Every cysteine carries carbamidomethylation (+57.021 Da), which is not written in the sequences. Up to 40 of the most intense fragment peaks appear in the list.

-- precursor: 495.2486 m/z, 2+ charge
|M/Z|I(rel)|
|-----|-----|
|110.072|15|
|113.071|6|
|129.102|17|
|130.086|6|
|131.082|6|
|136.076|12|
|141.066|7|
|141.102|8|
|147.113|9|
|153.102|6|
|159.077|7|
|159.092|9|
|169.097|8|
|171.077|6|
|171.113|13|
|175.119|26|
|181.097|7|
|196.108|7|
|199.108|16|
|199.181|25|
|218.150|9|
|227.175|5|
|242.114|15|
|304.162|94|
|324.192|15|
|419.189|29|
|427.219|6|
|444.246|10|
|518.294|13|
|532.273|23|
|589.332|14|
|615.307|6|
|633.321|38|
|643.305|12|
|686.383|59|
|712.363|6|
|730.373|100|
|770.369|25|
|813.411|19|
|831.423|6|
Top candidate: ASTPTIDER
Posterior probability: 99%
Modifications: none; Elemental formula: C40H68N12O17; Theoretical neutral mass: 988.4825 Da; Precursor mass error: +0.1 ppm; Cleavages seen: 7 of 8; Measured neutral mass: 988.483 Da
Annotation: y6 = 730.373 | y2 = 304.162 | y5 = 633.321 | y3 = 419.189 | y1 = 175.119 | y4 = 532.273 | y7-H2O = 813.411 | internal TP = 199.108 | b3-H2O = 242.114 | internal TP-CO = 171.113 | internal TP-H2O = 181.097 | b2 = 159.077 | b2-H2O = 141.066 | y7 = 831.423 | y5-H2O = 615.307 | internal PTID = 427.219 | a2 = 131.082 | y6-H2O = 712.363

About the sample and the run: Organisms in this study: Spodoptera frugiperda and Trichoplusia ni. Sample conditions: strain: Sf21; material: cells; extract: tryptic peptides, high pH reversed-phase prefractionated; method: MaxQuant Andromeda peak list, HCD FTMS. The digestion used trypsin. Where isotope peaks gave a fragment's charge, it was converted to its singly charged m/z.